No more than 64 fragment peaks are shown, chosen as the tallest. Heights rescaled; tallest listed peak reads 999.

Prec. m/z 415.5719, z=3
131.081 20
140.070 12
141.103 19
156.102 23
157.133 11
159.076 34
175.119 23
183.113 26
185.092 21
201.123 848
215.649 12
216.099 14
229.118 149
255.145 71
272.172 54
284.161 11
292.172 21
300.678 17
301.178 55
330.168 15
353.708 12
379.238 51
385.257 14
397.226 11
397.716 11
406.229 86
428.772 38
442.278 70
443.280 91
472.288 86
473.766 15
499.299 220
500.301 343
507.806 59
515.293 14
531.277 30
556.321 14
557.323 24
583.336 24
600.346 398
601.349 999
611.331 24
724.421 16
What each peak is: 175.119 y1 +R; 215.649 y3 2+ +RV; 379.238 y6 2+ +VLD; 428.772 y7 2+ +V; 472.288 y8 2+ +S; 507.806 y9 2+ +A; 499.299 y9-NH3 2+
Proposed peptides:
1) ETASVVLDRVR (confidence 0.90)
Calculated mass: 1243.6884 Da
Share of listed intensity explained: 12%
From protein: Tryptophan--tRNA ligase (trpS, B2ULC6)
Position in protein: 305-315
Neutral mass: 1243.694 Da
Likely interfering peptide: DITGGLPR, charge 2, m/z 414.73; its peaks: 229.118 b2; 272.172 y2; 330.168 b3; 385.257 y3; 442.278 y4; 600.346 y6

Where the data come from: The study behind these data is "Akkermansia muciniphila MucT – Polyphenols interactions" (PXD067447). Species sampled: Akkermansia muciniphila ATCC BAA-835. Sample details: strain: MucT (ATCC BAA-835); material: cells; medium: basal medium; treatment: vehicle control; time: 21 h. Enzymatic digestion was performed using trypsin. Which instrument and fragmentation? Orbitrap Exploris 480 and HCD.